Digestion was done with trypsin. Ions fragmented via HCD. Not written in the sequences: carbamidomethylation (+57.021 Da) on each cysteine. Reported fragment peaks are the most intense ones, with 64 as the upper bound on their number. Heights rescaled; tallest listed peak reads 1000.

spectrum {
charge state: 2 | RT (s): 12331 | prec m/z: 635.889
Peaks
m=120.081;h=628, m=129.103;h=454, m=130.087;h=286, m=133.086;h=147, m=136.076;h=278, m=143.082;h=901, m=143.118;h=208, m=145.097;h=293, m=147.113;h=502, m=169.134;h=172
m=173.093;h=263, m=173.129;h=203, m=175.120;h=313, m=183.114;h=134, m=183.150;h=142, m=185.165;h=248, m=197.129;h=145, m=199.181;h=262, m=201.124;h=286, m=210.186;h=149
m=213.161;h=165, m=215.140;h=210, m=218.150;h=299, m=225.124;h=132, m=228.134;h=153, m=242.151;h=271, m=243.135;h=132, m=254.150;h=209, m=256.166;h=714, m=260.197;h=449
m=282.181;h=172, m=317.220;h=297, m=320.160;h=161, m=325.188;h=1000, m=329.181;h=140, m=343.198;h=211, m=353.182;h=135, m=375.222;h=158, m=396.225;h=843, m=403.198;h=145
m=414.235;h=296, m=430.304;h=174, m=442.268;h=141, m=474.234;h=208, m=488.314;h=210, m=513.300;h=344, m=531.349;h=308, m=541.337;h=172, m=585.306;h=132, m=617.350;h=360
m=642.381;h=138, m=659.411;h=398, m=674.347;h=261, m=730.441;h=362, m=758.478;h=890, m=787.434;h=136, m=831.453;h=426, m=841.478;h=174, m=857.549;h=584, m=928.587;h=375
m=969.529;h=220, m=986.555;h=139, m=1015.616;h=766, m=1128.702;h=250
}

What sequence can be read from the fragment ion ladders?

The neutral mass is 1269.763 Da for the 2+ precursor at m/z 635.889.

y ions in order from the C-terminus, measured from water plus a proton (19.018):
y1 147.113: +128.095 = K
y2 218.150: +71.037 = A
y3 317.220: +99.070 = V
y4 430.304: +113.084 = L/I
y5 531.349: +101.045 = T
y6 659.411: +128.062 = Q
y7 758.478: +99.067 = V
y8 857.549: +99.071 = V
y9 928.587: +71.038 = A
y10 1015.616: +87.029 = S
y11 1128.702: +113.086 = L/I
MH+ exceeds the last y ion by 142.07, corresponding to maybe A + A

b ladder from the N-terminus, baseline proton = 1.007:
b 143.082: +142.075 = maybe A + A
b 256.166: +113.084 = L/I
b 343.198: +87.032 = S
b 414.235: +71.037 = A
b 513.300: +99.065 = V
b 841.478: +328.178 = an unread stretch

Partial sequence: <142.075>LSAVVQTLVAK. Mass does not tell L from I, so L stands for either.

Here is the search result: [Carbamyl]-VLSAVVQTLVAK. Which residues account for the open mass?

142.075 = [Carbamyl]-V (calculated 142.074)
The peptide's calculated mass is 1269.766 Da.

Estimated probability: 99%
Annotated peaks:
m/z 147.113: y1
m/z 218.150: y2
m/z 317.220: y3
m/z 430.304: y4
m/z 531.349: y5
m/z 659.411: y6
m/z 758.478: y7
m/z 857.549: y8
m/z 928.587: y9
m/z 1015.616: y10
m/z 1128.702: y11
m/z 143.082: b1
m/z 256.166: b2
m/z 343.198: b3
m/z 414.235: b4
m/z 513.300: b5
m/z 841.478: b8
m/z 129.103: y1-H2O
m/z 130.087: y1-NH3
m/z 201.124: y2-NH3
m/z 642.381: y6-NH3
m/z 325.188: b3-H2O
m/z 396.225: b4-H2O
m/z 185.165: internal LV-CO
m/z 197.129: internal TL-H2O
m/z 213.161: internal LV
m/z 215.140: internal TL
m/z 228.134: internal VQ
m/z 329.181: internal VQT
m/z 442.268: internal VQTL